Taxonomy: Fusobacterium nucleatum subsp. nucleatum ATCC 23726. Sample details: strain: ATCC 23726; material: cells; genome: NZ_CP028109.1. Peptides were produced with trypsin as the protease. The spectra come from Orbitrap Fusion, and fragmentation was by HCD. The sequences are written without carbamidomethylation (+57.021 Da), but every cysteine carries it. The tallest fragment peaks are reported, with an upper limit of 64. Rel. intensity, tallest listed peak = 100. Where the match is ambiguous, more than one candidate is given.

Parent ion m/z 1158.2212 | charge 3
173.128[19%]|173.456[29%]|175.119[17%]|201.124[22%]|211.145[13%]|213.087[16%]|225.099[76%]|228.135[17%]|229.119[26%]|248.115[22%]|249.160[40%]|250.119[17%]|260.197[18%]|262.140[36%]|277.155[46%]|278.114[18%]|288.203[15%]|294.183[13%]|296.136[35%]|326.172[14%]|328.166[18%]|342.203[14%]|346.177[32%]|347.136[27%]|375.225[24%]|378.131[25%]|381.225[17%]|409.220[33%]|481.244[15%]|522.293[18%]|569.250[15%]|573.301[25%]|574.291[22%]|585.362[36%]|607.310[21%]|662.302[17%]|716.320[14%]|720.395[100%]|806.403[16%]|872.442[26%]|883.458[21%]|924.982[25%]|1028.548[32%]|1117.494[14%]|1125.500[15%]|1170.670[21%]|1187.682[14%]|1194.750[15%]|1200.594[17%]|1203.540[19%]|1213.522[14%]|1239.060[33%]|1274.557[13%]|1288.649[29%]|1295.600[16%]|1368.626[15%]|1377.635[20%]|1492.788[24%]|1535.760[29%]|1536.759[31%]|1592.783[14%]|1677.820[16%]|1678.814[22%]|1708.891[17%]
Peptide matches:
  HSAICFETQEAPSLYRDEDINIYPTFIDK (fairly high)
Monoisotopic mass: 3471.6293 Da
Backbone bonds with an ion: 13 of 28
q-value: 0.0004
Source protein: Aldose 1-epimerase (HMPREF0397_1970, D5RFI5)
Organism: Fusobacterium nucleatum
Neutral mass: 3471.642 Da
Residues whose order the peaks leave open: H1-S2, E7-A11, P12-D19, I20-N21, P24-T25, D28-K29
Annotated peaks: 225.099: b2, 262.140: y2, 296.136: b3, 328.166: PTF-H2O internal, 346.177: PTF internal, 375.225: y3, 381.225: a4, 409.220: b4, 522.293: y4, 569.250: b5, 574.291: PTFID internal, 716.320: b6, 720.395: y6, 883.458: y7, 1125.500: b19 2+, 1239.060: b21 2+, 1274.557: b11, 1295.600: b22 2+, 1368.626: b23-NH3 2+